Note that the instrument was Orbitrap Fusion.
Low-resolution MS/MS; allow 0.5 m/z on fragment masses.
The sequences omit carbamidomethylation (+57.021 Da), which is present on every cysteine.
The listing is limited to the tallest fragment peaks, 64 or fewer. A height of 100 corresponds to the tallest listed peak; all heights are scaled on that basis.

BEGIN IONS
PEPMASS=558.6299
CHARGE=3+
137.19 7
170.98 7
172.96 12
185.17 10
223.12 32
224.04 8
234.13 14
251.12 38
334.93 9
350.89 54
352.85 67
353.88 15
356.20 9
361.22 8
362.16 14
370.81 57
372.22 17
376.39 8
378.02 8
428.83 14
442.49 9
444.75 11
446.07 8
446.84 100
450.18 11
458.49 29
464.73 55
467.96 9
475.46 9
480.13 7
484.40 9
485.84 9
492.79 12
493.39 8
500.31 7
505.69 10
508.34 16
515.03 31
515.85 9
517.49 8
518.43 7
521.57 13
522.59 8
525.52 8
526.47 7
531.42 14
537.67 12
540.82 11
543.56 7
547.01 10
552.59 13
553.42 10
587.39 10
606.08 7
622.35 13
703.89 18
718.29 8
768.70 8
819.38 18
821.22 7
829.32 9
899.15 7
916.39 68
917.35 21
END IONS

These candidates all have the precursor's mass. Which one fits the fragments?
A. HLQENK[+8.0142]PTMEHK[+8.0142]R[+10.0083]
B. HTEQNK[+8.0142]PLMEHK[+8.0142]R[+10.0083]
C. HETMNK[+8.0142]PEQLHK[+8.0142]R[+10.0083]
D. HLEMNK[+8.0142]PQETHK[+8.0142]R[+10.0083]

Option A: HLQENK[+8.0142]PTMEHK[+8.0142]R[+10.0083].

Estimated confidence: high
Peak annotations: 916.39 [y7+]; 370.81 [b6-H2O++]; 251.12 [b2+]; 223.12 [a2+]; 458.49 [y3+]; 917.35 [y7+ iso1]; 819.38 [y6+]; 508.34 [b4+]; 362.16 [b3-NH3+]; 622.35 [b5+]; 185.17 [y1+]; 587.39 [y4+]; 475.46 [y11+++]; 718.29 [y5+]; 361.22 [b3-H2O+]